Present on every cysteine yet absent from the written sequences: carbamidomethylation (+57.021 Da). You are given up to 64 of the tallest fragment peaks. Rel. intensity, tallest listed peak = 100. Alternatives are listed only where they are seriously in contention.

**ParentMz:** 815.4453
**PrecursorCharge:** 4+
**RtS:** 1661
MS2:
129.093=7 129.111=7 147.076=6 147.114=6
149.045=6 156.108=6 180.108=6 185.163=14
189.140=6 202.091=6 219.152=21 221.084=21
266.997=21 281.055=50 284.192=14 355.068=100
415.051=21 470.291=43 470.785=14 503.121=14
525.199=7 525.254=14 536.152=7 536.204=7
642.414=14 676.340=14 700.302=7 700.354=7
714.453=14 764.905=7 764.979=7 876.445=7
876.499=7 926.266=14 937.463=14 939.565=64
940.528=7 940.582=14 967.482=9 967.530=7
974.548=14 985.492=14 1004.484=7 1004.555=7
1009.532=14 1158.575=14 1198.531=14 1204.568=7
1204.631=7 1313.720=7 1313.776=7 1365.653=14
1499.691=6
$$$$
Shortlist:
1. TLVVTKDNTVELYKVENANSTPQLVDVLR (prob. 0.60)
2. other (prob. 0.40)
Measured neutral mass: 3257.752 Da
Peak identities: y6 = 714.453; y8 = 939.565; y8++ = 470.291; b6 = 642.414; b12 = 1313.720; b18++ = 1009.532

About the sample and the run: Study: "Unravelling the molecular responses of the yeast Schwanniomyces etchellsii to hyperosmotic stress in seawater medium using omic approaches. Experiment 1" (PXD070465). The sample: organism: Schwanniomyces etchellsii; strain: CECT 11406; material: yeast cells. Peptides were generated by digestion with trypsin. MS/MS acquired on TripleTOF 6600+.